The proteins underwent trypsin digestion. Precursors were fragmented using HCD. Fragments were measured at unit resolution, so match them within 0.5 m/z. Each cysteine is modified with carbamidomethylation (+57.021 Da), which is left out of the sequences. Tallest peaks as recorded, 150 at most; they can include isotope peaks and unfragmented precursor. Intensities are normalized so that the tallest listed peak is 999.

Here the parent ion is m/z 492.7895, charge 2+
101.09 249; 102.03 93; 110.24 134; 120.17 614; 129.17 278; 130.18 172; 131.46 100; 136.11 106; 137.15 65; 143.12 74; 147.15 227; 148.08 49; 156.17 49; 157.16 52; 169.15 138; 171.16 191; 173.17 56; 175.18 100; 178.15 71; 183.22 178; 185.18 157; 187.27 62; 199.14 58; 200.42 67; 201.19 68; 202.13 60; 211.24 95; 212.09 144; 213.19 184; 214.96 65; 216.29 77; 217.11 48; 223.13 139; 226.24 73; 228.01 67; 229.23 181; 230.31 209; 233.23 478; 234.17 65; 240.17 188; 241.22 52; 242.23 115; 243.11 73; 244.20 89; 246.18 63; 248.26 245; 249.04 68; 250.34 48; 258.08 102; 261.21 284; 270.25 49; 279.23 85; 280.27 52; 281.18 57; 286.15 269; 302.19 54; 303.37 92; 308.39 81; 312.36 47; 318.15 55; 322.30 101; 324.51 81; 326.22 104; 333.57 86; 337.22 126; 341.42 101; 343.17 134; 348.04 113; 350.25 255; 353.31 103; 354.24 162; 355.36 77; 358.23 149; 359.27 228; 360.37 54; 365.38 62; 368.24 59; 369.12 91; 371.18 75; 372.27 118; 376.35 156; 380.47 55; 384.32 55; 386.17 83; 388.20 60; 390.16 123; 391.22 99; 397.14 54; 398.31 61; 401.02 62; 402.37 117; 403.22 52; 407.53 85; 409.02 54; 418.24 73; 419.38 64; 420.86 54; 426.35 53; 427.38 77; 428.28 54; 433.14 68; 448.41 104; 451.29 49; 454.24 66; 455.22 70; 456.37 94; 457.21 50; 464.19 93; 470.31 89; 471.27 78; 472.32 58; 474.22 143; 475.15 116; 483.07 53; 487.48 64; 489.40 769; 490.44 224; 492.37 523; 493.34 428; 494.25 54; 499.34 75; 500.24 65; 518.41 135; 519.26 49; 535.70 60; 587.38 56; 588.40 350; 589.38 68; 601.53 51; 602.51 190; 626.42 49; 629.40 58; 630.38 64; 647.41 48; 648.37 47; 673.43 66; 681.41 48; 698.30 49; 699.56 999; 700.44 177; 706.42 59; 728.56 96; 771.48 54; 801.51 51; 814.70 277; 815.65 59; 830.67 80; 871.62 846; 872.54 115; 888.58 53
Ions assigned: y(7)+ (699.56), y(9)+ (871.62), y(5)+ (489.40), y(1)-H2O+ (129.17), y(8)+ (814.70), b(3)+ (286.15), y(1)+ (147.15), y(5)+ iso1 (490.44), b(2)+ (171.16), y(6)+ (602.51), y(2)-NH3+ (229.23), y(7)+ iso1 (700.44), y(4)+ (402.37), y(9)+ iso1 (872.54), y(3)+ (303.37), y(2)+ (246.18), b(4)-H2O+ (365.38), y(8)+ iso1 (815.65), y(4)-H2O+ (384.32)
Call: IGDPISVGVK, very strong, 99%
Modifications: none
Molecular formula: C44H77N11O14
Theoretical neutral mass: 983.5651 Da
Precursor error: -0.7 ppm
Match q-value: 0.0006
From protein: S-layer-like array-related protein (DR_1115, Q9RVB4)
Protein positions: 67-76
Protein's organism: Deinococcus radiodurans